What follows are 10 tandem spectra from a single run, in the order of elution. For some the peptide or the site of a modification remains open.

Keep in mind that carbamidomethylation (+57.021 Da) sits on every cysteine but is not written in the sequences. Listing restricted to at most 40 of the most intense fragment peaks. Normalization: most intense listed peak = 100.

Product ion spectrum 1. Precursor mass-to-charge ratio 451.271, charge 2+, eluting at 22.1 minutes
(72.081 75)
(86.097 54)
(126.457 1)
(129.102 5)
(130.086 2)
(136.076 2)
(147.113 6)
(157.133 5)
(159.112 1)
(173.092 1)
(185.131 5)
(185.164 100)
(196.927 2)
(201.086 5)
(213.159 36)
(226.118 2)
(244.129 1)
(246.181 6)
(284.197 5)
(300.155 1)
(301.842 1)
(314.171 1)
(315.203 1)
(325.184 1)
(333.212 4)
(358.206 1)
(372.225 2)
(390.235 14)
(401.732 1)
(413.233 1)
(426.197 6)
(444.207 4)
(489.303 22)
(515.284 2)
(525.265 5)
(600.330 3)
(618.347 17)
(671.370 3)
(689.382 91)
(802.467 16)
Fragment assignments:
ion	m/z
y1+ +K	147.113
y2+ +V	246.181
y3+ +S	333.212
y4+ +G	390.235
y5+ +V	489.303
y6+ +E	618.347
y7+ +A	689.382
y8+ +L	802.467
y8++	401.732
b2+ +VL	213.159
b3+ +A	284.197
y1-H2O+	129.102
y1-NH3+	130.086
y3-H2O+	315.203
y4-H2O+	372.225
y6-H2O+	600.330
y7-H2O+	671.370
a2+	185.164
internal AE-CO	173.092
internal AE	201.086
internal VGS-H2O	226.118
internal VGS	244.129
internal AEV	300.155
internal LAE	314.171
imm. V	72.081
imm. L/I	86.097
ID: VLAEVGSVK 99%
Cleavage: one end was not made by the enzyme

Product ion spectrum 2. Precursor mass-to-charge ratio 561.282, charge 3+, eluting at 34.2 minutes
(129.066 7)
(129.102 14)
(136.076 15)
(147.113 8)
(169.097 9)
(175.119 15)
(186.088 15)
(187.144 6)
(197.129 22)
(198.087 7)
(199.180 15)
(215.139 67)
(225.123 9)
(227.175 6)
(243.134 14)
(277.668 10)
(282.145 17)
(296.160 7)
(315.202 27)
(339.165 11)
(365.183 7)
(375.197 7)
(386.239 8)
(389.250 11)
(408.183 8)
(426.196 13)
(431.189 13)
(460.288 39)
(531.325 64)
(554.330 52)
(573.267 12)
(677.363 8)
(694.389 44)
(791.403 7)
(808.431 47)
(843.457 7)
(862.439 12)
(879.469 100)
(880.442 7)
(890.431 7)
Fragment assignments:
ion	m/z
y1+ +K	147.113
y3+ +PA	315.202
y4+ +A	386.239
y6+ +PA	554.330
y6++	277.668
b2+ +LL	227.175
y1-H2O+	129.102
y8-H2O+	694.389
y9-H2O+	808.431
a2+	199.180
ID: LLGNDVEDNSAPAAPAK 75%

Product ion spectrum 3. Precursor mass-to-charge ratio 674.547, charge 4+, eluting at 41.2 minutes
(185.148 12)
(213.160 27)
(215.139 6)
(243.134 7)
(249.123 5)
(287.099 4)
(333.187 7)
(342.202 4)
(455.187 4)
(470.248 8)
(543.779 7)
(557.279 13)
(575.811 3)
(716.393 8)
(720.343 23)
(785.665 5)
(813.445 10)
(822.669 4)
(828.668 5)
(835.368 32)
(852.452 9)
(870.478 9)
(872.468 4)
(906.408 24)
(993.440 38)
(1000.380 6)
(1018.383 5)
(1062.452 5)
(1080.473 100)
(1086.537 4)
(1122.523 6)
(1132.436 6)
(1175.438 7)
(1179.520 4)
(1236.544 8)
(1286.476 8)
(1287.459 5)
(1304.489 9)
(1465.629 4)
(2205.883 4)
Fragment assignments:
ion	m/z
y3+ +GTR	333.187
y4+ +H	470.248
y5+ +S	557.279
y6+ +Y	720.343
y7+ +D	835.368
y8+ +A	906.408
y9+ +S	993.440
y10+ +S	1080.473
y11+ +V	1179.520
y12+ +G	1236.544
y14+ +NN(+0.98)	1465.629
b2+ +VL	213.160
b3+ +E	342.202
y10-H2O+	1062.452
internal LE-CO	215.139
internal LE	243.134
internal NN(+0.98)G	287.099
ID: VLEFDCEHSINN(+0.98)GVSSADYSHGTR 80%; VLEFDCEHSIN(+0.98)NGVSSADYSHGTR 15%

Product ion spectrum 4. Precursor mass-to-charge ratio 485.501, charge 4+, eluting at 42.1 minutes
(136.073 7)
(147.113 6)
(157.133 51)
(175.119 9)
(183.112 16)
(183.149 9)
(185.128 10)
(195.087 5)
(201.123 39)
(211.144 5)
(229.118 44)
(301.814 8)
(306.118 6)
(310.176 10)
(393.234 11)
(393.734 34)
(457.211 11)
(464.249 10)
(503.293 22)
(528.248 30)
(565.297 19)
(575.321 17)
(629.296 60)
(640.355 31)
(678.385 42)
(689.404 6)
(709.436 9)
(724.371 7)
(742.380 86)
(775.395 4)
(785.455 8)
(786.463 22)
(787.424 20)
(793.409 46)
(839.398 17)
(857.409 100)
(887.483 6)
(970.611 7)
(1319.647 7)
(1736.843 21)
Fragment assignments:
ion	m/z
y1+ +R	175.119
y4+ +SLQ	503.293
y5+ +H	640.355
y6+ +F	787.424
b2+ +AL	185.128
y15-NH3+	1736.843
a2+	157.133
ID: ALQGHIDSTEVFHSLQR as its M+1 isotope 90%

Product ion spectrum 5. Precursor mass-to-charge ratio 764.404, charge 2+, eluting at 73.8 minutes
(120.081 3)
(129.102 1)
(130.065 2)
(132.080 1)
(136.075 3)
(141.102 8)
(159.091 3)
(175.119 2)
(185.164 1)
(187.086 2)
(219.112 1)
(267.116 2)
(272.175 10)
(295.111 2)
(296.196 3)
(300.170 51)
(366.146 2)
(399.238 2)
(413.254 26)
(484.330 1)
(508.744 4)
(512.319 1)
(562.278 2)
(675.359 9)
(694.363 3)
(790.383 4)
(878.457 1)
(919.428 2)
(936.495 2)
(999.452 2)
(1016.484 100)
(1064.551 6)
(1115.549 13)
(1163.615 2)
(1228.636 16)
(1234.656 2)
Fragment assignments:
ion	m/z
y1+ +R	175.119
y4+ +CQV	562.278
y5+ +I	675.359
y6+ +D	790.383
y7+ +E	919.428
y8+ +P	1016.484
y8++	508.744
y9+ +V	1115.549
y10+ +L	1228.636
b2+ +IW	300.170
b3+ +L	413.254
b4+ +V	512.319
y8-NH3+	999.452
a2+	272.175
a4+	484.330
internal WLV	399.238
imm. W	159.091
ID: IWLVPEDICQVR 99%
Cleavage: one end was not made by the enzyme

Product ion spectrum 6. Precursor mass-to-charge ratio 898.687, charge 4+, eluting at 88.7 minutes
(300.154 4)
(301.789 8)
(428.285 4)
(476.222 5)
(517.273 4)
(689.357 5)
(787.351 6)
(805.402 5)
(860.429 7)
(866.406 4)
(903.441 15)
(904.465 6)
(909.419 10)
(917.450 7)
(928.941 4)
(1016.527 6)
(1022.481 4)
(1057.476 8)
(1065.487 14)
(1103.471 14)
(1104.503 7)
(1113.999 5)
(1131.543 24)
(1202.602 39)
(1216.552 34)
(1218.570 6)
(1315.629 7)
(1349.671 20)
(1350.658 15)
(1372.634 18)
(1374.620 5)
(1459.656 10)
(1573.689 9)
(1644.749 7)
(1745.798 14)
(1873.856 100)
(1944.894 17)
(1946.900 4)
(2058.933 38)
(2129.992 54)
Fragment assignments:
ion	m/z
y3+ +WDR	476.222
y9+	1103.471
y10+ +I	1216.552
y11+ +V	1315.629
y12+ +G	1372.634
y13+ +S	1459.656
y14+ +N	1573.689
y14++	787.351
y15+ +A	1644.749
y16+ +T	1745.798
y18+ +GA	1873.856
y19+ +A	1944.894
y20+ +N	2058.933
y21+ +A	2129.992
y21++	1065.487
b8+	903.441
b9+ +I	1016.527
b10+ +D	1131.543
b11+ +A	1202.602
b12+ +F	1349.671
internal IDA	300.154
ID: DVIKDFGQIDAFIANAGATANSGVID(-18.01)GSKEEWDR 60%; DVIKDFGQIDAFIANAGATANSGVIDGS(-18.01)KEEWDR 10%; DVIKDFGQIDAFIANAGATANSGVIDGSKEE(-18.01)WDR 5%; DVIKDFGQIDAFIANAGATANSGVIDGSKE(-18.01)EWDR 5%

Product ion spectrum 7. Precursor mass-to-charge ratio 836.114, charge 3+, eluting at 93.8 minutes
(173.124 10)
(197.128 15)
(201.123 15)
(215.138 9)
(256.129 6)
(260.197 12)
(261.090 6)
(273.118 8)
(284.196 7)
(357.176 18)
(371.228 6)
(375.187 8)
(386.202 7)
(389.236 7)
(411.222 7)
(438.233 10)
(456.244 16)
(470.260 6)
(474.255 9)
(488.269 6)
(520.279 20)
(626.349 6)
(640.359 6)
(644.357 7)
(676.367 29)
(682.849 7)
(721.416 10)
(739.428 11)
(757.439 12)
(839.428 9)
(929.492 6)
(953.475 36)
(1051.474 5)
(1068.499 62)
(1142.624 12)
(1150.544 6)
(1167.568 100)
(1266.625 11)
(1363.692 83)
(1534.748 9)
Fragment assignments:
ion	m/z
y2+ +IK	260.197
y3+ +E	389.236
y4+ +M	520.279
y6+ +GV	676.367
y7+ +Y	839.428
y8+ +N	953.475
y9+ +D	1068.499
y10+ +V	1167.568
y11+ +V	1266.625
y12+ +P	1363.692
y14+ +GN	1534.748
b2+ +VT	201.123
b4+ +SS	375.187
b5+ +V	474.255
b7+ +IG	644.357
b8+ +I	757.439
b12+	1142.624
y3-H2O+	371.228
y9-NH3+	1051.474
y10-NH3+	1150.544
b4-H2O+	357.176
b5-H2O+	456.244
b7-H2O+	626.349
b8-H2O+	739.428
internal PV	197.128
internal IT	215.138
internal ME	261.090
internal TGN	273.118
internal IGI	284.196
internal ITGN	386.202
internal PVVD	411.222
ID: VTSSVIGIITGNPVVDNYGVMEIK as its M+1 isotope 99%

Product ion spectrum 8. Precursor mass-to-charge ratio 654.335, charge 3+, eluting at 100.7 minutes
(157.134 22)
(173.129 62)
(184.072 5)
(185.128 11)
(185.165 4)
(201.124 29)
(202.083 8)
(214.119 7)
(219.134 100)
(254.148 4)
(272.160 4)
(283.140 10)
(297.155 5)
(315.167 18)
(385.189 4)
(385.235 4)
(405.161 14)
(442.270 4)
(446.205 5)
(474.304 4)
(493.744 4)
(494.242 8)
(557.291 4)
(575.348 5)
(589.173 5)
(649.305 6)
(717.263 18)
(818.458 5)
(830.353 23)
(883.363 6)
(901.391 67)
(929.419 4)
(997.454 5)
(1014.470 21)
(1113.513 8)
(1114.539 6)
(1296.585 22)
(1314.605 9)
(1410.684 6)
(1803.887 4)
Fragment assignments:
ion	m/z
y2+ +SI	219.134
b2+ +AL	185.128
b4+ +KE	442.270
b5+ +N(+0.98)	557.291
b8+ +DND	901.391
b9+ +I	1014.470
b12+ +VNS	1314.605
y2-H2O+	201.124
b8-H2O+	883.363
b9-NH3+	997.454
b12-H2O+	1296.585
b12-NH3++	649.305
b13-NH3+	1410.684
a2+	157.134
internal NS-H2O	184.072
internal NS	202.083
internal VN	214.119
internal ALS-H2O	254.148
internal ALS	272.160
internal NSI-H2O	297.155
internal NSI	315.167
internal NSIM	446.205
ID: ALKEN(+0.98)DNDIVNSIMALSI 85%

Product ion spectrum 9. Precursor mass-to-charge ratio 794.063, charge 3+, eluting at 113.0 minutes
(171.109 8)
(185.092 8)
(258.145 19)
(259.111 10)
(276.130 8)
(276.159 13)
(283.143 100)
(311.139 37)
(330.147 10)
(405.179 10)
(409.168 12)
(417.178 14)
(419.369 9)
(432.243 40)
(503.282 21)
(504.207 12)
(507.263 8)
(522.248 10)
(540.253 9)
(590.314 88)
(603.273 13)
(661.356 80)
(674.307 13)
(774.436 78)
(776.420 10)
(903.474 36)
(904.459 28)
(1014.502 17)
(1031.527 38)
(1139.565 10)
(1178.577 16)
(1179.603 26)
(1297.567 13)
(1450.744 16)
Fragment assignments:
ion	m/z
y2+ +EK	276.159
y4+ +GV	432.243
y5+ +A	503.282
y6+ +S	590.314
y7+ +A	661.356
y8+ +L	774.436
y9+ +E	903.474
y10+ +Q	1031.527
b2+ +YF	311.139
y2-H2O+	258.145
y10-NH3+	1014.502
y10-H2O++	507.263
a2+	283.143
internal PS	185.092
internal FQE	405.179
ID: YFPSYSSVASLFQELASAGVEK 90%
Cleavage: one end was not made by the enzyme

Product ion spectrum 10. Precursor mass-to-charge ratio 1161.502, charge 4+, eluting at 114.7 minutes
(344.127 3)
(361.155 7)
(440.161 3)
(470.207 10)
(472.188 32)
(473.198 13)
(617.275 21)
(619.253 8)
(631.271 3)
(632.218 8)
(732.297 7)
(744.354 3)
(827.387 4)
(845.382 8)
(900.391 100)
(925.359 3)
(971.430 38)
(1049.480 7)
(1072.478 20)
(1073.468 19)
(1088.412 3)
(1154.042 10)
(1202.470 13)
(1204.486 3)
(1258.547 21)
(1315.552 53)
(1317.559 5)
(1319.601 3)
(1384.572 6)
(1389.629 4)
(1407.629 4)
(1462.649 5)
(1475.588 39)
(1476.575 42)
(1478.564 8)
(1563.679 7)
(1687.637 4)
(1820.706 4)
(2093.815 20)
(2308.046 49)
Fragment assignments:
ion	m/z
y3+ +CYK	470.207
y4+ +F	617.275
y5+ +D	732.297
y7+ +PA	900.391
y8+ +A	971.430
y9+ +T	1072.478
y10+ +W	1258.547
y12+ +GF	1462.649
y13+ +T	1563.679
y20++	1154.042
b8+	925.359
b9+ +Y	1088.412
b10+ +N	1202.470
b11+ +L	1315.552
b12+ +C	1475.588
b14+ +PD	1687.637
b17+ +MQF	2093.815
internal PDM	344.127
internal CLS	361.155
internal Q(-17.03)CLS	472.188
internal PDMQF	619.253
internal PPYDGT	631.271
ID: CVQ(-17.03)CLSGHYNLCPDMQFAATPPYDGTLTGFWTAPADFCYK 20%; CVQCLSGHYN(-17.03)LCPDMQFAATPPYDGTLTGFWTAPADFCYK 20%

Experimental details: The sample was sourced from Sordaria macrospora. Recorded for this sample: strain: R19027 (wild type); genotype: wild type; genome: PRJNA391581; material: mycelium; time: 7 days; medium: BMM liquid medium; method: trypsin digestion, pH 8. The digestion used trypsin.